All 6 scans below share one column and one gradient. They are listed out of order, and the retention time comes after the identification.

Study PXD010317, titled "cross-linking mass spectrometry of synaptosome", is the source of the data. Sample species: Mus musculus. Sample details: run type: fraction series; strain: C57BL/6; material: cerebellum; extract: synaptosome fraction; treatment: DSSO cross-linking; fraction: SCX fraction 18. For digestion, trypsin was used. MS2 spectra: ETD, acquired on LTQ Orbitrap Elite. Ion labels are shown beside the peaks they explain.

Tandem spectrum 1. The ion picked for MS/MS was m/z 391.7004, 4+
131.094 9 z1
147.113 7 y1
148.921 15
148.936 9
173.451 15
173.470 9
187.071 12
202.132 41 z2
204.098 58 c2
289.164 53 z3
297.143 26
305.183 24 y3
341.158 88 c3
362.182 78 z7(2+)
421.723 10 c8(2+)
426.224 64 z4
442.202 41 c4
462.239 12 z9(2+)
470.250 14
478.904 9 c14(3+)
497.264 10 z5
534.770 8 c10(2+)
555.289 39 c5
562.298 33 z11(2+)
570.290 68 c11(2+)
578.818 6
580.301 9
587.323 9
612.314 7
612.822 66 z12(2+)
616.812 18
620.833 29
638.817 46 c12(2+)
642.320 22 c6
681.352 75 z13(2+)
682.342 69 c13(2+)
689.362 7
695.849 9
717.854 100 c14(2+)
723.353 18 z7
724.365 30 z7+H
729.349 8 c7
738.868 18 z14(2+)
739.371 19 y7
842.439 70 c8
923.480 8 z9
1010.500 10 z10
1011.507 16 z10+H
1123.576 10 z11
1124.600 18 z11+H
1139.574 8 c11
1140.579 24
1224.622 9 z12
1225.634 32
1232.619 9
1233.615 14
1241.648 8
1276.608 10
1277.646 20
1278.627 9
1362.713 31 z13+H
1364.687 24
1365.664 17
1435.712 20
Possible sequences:
- ADHTLSSLEPAHSAK 99%
Elution time: 52.6 minutes

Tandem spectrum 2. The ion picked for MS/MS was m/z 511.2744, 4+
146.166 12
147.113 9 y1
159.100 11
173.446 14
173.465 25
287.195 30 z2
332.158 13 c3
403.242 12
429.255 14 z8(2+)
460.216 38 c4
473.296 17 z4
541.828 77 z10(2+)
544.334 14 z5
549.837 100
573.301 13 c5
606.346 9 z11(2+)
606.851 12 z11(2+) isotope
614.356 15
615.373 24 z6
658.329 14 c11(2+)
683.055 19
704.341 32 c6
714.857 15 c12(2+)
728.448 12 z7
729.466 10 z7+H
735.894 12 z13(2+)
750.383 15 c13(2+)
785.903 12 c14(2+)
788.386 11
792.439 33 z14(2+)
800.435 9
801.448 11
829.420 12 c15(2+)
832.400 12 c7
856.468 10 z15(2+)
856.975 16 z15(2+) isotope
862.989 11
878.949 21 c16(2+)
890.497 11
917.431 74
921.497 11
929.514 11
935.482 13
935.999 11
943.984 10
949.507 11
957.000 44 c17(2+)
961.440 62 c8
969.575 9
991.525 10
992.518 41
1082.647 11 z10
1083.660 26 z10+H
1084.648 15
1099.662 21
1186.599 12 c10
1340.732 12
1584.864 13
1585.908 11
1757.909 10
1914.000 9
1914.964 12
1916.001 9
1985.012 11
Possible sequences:
- EGQQLMQEKPELAASVRK 99%
Elution time: 67.1 minutes

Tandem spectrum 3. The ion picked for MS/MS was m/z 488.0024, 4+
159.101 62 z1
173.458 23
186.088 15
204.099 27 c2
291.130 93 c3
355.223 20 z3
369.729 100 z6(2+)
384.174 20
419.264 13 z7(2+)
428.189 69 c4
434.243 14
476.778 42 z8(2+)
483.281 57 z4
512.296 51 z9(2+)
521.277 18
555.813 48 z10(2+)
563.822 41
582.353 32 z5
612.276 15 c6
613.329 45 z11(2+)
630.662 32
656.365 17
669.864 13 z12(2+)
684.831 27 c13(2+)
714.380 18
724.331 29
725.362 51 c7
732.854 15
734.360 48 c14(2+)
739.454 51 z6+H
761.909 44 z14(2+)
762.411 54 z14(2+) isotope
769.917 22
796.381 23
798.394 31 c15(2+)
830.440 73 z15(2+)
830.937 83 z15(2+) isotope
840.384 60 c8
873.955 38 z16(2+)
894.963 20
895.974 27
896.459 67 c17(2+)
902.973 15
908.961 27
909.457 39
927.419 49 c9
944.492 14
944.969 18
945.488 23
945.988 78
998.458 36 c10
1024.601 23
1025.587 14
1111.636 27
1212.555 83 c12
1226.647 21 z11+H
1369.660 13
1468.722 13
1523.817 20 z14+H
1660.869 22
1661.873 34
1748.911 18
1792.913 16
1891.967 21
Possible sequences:
- EGSHSPLDSADVRVQVPR 99%
Elution time: 78.4 minutes

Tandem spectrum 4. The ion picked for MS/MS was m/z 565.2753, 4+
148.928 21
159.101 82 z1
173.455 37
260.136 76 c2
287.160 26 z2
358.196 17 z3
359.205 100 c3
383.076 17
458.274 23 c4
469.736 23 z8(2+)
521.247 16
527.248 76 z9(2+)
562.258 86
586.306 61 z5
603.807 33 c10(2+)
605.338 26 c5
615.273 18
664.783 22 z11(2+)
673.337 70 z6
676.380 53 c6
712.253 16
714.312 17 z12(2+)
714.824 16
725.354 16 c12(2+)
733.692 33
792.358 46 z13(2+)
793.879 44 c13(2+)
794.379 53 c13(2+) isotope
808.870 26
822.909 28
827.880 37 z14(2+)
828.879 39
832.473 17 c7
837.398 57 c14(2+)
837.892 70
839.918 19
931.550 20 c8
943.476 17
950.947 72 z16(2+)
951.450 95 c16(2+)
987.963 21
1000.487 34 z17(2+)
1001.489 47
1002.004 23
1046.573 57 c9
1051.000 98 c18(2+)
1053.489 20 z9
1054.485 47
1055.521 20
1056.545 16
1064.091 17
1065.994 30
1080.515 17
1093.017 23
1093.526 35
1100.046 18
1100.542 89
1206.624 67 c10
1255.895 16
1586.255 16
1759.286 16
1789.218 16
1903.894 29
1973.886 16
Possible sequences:
- NQVVFARVDC(cam)DQHSDIAQR 99%
Elution time: 67.7 minutes

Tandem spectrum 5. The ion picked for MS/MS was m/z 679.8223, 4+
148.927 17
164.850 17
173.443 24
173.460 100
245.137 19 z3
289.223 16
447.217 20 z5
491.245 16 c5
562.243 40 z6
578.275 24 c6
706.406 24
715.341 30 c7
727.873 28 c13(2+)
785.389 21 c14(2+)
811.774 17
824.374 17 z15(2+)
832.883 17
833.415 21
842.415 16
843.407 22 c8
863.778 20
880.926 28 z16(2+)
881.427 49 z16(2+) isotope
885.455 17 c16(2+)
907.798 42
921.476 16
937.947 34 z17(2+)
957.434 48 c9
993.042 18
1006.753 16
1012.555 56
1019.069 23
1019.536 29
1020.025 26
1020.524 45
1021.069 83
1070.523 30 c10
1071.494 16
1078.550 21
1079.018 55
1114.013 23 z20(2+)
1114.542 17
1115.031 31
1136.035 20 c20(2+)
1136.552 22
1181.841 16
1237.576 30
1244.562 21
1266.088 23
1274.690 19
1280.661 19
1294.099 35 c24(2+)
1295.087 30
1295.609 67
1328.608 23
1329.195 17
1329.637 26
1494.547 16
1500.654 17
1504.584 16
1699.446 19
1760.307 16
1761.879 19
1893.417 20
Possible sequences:
- LDGSTSHQNLRVEDLSAEWDAMGGK 99%
Elution time: 111.7 minutes

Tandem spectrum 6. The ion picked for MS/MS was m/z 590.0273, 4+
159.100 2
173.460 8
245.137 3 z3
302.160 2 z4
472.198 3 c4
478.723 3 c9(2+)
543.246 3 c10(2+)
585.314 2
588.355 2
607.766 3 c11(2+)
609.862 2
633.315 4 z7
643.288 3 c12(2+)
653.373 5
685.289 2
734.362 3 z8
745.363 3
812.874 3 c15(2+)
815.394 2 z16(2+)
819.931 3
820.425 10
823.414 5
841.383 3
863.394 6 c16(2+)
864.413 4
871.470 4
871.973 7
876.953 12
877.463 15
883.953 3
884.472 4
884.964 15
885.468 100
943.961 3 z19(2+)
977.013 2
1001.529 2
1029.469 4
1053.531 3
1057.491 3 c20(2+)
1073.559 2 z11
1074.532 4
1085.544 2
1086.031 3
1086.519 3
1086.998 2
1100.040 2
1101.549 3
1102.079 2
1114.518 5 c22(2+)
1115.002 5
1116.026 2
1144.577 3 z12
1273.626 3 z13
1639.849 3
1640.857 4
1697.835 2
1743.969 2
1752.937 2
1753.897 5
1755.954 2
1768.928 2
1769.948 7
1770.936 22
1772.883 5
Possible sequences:
- MADHEGARAEEAEPITFPSGGGK 99%
Elution time: 72.4 minutes